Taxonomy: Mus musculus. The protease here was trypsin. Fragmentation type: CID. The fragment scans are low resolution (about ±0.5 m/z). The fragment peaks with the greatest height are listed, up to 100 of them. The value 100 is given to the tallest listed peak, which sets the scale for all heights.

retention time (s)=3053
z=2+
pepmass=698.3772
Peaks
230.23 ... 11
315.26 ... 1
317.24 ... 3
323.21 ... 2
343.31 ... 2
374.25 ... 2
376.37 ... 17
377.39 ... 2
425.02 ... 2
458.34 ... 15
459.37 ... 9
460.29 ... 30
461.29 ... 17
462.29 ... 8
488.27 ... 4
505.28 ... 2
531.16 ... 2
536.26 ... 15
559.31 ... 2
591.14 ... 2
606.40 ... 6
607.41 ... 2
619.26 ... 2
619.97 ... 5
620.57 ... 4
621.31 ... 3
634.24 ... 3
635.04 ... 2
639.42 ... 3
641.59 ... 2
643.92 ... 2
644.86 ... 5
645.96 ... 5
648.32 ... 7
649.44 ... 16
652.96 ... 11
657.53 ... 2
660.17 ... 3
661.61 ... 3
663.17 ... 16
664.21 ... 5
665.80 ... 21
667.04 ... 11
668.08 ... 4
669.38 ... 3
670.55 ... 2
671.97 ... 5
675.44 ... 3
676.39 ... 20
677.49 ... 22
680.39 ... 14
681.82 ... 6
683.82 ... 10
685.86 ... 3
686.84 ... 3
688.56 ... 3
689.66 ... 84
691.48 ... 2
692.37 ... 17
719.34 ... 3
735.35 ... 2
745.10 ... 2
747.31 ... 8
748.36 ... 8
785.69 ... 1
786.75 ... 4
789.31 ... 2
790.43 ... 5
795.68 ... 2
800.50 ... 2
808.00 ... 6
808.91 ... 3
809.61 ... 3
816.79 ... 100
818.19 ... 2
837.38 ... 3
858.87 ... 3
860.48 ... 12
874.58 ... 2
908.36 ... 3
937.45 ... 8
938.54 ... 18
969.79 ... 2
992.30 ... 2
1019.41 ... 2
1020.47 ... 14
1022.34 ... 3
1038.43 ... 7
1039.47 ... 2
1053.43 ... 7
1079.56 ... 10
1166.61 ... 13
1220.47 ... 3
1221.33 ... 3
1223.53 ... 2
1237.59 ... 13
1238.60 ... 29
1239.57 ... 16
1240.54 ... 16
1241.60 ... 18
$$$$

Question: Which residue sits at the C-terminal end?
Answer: Lysine, written K.

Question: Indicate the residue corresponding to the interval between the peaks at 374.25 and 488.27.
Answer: A difference of 114.02 is observed; it matches asparagine (N), residue mass 114.04.

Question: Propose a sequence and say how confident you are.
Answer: [TMT6plex]-SGNC[Carbamidomethyl]VLC[Carbamidomethyl]K[TMT6plex] 99%

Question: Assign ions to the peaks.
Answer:
b1: 317.24
b2: 374.25
y1: 376.37
y1+i: 377.39
a3: 460.29
b3: 488.27
y2: 536.26
b4: 648.32
y3: 649.44
prec-18^2: 689.66
b5: 747.31
b6: 860.48
b7: 1020.47
y7: 1079.56

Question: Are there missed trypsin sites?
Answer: None were missed.